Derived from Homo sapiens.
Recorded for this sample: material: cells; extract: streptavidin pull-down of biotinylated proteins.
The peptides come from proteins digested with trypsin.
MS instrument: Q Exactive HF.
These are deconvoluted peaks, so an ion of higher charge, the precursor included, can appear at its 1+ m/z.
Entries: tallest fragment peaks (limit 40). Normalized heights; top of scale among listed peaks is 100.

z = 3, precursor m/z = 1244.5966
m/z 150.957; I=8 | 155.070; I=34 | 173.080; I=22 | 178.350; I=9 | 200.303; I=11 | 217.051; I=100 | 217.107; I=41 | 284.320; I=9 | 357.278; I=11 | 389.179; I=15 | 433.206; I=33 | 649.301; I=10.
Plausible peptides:
- SC(+57.02)SVTDAVAEQGHLPPPSVAYVHTTPGLPSGWEER - 60%
Marked peaks:
433.206 y3
217.107 y3^2